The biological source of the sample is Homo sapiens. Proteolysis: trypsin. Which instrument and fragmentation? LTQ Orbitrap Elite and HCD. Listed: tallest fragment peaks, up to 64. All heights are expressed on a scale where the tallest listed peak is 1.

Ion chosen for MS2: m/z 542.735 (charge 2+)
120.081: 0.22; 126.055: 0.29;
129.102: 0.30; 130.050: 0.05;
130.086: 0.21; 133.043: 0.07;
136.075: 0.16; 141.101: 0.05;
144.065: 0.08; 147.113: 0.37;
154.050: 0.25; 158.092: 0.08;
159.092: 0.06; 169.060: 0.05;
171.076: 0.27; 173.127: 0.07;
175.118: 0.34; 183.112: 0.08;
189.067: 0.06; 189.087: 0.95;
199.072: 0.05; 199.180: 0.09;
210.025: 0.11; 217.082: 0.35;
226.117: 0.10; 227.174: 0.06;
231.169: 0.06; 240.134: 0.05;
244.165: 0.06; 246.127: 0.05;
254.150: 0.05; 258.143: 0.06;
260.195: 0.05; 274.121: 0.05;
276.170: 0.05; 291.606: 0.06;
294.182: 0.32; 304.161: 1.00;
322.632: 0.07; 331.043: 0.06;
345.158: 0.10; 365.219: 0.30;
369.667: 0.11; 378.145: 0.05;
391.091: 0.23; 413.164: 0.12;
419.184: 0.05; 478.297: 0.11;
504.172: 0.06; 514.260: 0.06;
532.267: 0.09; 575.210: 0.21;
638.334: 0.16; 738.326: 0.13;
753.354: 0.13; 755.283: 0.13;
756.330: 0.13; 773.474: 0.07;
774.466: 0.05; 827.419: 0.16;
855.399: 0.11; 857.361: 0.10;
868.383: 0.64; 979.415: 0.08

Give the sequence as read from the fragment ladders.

The precursor sits at m/z 542.735 with charge 2+, so the neutral mass is 1083.455 Da.

For the y series, read from the C-terminus and start from water plus a proton (19.018):
y1 147.113: +128.095 = K
y2 294.182: +147.069 = F
y3 365.219: +71.037 = A
y4 478.297: +113.078 = L/I
y5 638.334: +160.037 = C(+57.02)
y6 753.354: +115.020 = D
y7 868.383: +115.029 = D
Going from the last y ion to the whole peptide (MH+): 216.08 = a gap that could be D + T, or E + S

So far the sequence reads <216.08>DDC[Carbamidomethyl]LAFK, with masses in place of the unread parts. Each L may be isoleucine.

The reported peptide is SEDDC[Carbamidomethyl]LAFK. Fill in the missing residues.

216.08: SE, 216.075 by calculation
Peptide mass: 1083.454 Da (calculated).

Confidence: 0.99
Explained peaks: immonium F = 120.081, y1-H2O+ = 129.102, y1-NH3+ = 130.086, immonium C(cam) = 133.043, y1+ = 147.113, a2+ = 189.087, b2-H2O+ = 199.072, b2+ = 217.082, y2-H2O+ = 276.170, y2+ = 294.182, internal-C[Carbamidomethyl]LA = 345.158, y3+ = 365.219, internal-DDC[Carbamidomethyl] = 391.091, y4+ = 478.297, internal-DDC[Carbamidomethyl]L = 504.172, y5+ = 638.334, y6+ = 753.354, y7+ = 868.383, y8-H2O+ = 979.415